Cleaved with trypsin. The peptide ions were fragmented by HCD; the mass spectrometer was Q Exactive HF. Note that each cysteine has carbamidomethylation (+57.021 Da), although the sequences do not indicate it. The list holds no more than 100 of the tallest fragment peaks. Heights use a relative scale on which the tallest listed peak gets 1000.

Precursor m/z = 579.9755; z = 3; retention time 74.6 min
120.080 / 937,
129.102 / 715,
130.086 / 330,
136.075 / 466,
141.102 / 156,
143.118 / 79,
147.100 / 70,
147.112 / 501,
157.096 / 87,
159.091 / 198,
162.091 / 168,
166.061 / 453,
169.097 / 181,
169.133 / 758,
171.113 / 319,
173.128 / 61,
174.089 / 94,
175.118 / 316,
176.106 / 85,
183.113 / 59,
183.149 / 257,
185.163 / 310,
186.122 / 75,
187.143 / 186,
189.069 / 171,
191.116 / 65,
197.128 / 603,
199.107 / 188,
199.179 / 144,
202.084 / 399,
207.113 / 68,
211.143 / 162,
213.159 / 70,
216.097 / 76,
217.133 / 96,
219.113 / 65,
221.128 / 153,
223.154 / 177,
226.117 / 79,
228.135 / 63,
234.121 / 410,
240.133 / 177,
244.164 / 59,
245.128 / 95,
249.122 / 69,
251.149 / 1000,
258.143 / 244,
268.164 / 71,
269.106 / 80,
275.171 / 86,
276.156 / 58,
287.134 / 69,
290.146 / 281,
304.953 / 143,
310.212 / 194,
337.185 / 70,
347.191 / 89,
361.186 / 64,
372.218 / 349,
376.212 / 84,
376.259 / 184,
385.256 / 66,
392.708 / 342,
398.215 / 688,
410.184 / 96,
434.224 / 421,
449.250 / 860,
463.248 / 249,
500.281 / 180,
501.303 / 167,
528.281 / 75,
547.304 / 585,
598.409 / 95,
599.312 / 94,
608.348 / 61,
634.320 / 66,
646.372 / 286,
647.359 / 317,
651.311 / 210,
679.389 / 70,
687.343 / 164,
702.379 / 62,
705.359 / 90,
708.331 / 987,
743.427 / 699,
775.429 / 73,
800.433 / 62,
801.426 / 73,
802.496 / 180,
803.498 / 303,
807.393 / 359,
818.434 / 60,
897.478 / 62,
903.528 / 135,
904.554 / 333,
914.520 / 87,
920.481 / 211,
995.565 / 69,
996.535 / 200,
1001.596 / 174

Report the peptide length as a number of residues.
The peptide has 17 residues.

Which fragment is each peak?
708.331 y7, 120.080 Imm-F, 129.102 y1-H2O, 147.112 y1, 807.393 y8, 130.086 y1-NH3, 463.248 y4, 258.143 y2-NH3, 920.481 y9, 651.311 y6, 687.343 b7-H2O, 221.128 a2, 705.359 b7, 275.171 y2, 376.212 y3, 287.134 NTA internal, 249.122 b2, 634.320 b6, 800.433 b8-H2O, 818.434 b8

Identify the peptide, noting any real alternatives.
FTGINTAILVGGMSTQK, probability 0.99

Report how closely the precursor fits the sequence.
The error is -4.8 ppm relative to the theoretical m/z of 579.9783.

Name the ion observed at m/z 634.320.
The peak at m/z 634.320 is assigned to b6, which represents the first 6 residues (FTGINT), charge 1+.

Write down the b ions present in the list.
b2, b6, b7 and b8.